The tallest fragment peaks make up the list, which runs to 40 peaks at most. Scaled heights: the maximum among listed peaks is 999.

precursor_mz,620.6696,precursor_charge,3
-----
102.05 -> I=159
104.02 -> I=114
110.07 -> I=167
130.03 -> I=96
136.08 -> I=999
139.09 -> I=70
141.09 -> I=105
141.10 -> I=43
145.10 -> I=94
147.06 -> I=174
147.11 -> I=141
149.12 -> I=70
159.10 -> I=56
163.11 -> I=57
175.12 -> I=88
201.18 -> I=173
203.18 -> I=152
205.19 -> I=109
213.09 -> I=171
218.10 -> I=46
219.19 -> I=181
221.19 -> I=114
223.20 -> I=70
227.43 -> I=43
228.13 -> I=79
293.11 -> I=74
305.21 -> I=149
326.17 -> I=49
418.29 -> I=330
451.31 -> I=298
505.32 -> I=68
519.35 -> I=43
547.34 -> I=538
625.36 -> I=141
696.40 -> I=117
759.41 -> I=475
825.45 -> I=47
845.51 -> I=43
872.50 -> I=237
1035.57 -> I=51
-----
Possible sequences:
#1 [iTRAQ8plex]-LEPDLYEAC[Propionamide]K[iTRAQ8plex] [fairly confident]
Error: -4.9 ppm
Share of listed intensity explained: 62%
Bonds covered: 8 of 9
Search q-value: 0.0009
Residues whose order the peaks leave open: P3-D4
Fragment annotation:
mz,ion
102.05,immonium E
136.08,immonium Y
213.09,internal PD
293.11,internal YE
305.21,tag ion
326.17,internal PDL
418.29,b1
451.31,y1
519.35,a2
547.34,b2
625.36,y2
696.40,y3
759.41,b4
825.45,y4
872.50,b5
1035.57,b6

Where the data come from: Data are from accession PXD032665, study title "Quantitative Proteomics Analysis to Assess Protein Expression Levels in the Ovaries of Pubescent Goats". The sample is from Capra hircus. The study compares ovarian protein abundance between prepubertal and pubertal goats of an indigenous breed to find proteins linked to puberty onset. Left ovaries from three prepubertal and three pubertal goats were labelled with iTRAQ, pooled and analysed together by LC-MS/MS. The sample: strain: Anhui white goat; material: ovary; itraq mix: prepubertal and pubertal ovaries. The peptides come from proteins digested with trypsin. Instrument used: Q Exactive HF.